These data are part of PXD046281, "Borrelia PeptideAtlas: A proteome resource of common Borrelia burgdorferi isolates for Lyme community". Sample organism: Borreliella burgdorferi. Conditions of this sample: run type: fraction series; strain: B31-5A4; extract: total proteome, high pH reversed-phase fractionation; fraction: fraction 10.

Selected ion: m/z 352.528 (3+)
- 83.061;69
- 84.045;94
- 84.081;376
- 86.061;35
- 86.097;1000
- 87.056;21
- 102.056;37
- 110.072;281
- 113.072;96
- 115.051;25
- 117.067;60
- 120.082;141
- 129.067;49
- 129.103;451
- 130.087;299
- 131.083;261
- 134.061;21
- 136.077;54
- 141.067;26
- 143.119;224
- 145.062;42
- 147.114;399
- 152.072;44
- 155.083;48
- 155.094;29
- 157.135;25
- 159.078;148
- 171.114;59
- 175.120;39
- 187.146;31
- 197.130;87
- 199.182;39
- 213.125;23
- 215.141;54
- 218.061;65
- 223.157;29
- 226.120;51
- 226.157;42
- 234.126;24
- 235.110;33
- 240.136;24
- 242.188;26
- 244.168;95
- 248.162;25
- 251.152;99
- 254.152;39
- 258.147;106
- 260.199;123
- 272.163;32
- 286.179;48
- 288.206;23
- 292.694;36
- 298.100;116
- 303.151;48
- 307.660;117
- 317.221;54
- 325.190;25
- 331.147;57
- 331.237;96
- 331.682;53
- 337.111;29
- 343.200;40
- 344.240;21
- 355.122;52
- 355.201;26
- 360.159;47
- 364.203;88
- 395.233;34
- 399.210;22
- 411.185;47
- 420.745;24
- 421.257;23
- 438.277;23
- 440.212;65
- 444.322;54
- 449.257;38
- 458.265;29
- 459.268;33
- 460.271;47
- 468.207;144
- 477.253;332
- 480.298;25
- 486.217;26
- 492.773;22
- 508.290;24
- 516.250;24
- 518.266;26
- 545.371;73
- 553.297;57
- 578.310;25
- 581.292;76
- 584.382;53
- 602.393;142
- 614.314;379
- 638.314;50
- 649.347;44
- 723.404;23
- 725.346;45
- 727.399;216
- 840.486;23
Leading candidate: ASGLLHC[Carbamidomethyl]GIK
Probability: 0.99
Mods: carbamidomethylation on C7
Elemental formula: C45H78N14O13S
Calculated mass: 1054.5593 Da
Explained intensity: 67%
Bonds covered: 9 of 9
Observed mass: 1054.562 Da
Order not shown by the fragments: none
Ions assigned:
147.11: y1
260.20: y2
317.22: y3
477.25: y4
614.31: y5
307.66: y5++
727.40: y6
364.20: y6++
840.49: y7
420.75: y7++
449.26: y8++
492.77: y9++
159.08: b2
129.10: y1-H2O
130.09: y1-NH3
242.19: y2-H2O
141.07: b2-H2O
131.08: a2
117.07: internal SG-CO
143.12: internal GL-CO
145.06: internal SG
171.11: internal GL
218.06: internal C[Carbamidomethyl]G
223.16: internal LH-CO
240.14: internal SGL-H2O
251.15: internal LH
258.15: internal SGL
298.10: internal HC[Carbamidomethyl]
331.15: internal C[Carbamidomethyl]GI
355.12: internal HC[Carbamidomethyl]G
411.19: internal LHC[Carbamidomethyl]
421.26: internal GLLH
468.21: internal LHC[Carbamidomethyl]G
84.08: immonium K-NH3
86.10: immonium L/I
110.07: immonium H